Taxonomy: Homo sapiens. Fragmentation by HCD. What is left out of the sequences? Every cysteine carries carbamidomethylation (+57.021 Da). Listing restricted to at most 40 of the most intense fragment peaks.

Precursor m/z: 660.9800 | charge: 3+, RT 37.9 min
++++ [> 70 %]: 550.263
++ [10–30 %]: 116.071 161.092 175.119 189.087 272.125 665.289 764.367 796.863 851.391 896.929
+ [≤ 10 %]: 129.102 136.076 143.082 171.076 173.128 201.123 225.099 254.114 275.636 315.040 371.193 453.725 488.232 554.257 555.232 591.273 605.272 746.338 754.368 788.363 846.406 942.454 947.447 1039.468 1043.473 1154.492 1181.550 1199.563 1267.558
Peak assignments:
m/z 175.12: y1
m/z 550.26: y4
m/z 275.64: y4 2+
m/z 665.29: y5
m/z 764.37: y6
m/z 851.39: y7
m/z 1039.47: y9
m/z 1154.49: y10
m/z 746.34: y13 2+
m/z 796.86: y14 2+
m/z 896.93: y16 2+
m/z 947.45: y17 2+
m/z 189.09: b2
m/z 942.45: b9
m/z 171.08: b2-H2O
m/z 272.13: b3-H2O
m/z 371.19: b4-H2O
m/z 1199.56: b12-H2O
m/z 161.09: a2
m/z 173.13: internal-TV-CO
m/z 201.12: internal-TV
m/z 225.10: internal-SH
m/z 136.08: Y immonium
Top hit: STTVTSHLN(deam)STSVDPYDR (prob. 99%)
Chemical formula: C82H129N23O34
Calculated monoisotopic mass: 1979.9072 Da
Error: +5.5 ppm
Intensity explained: 81%
Bond coverage: 11 of 17
Taxon: Homo sapiens
Observed mass: 1979.918 Da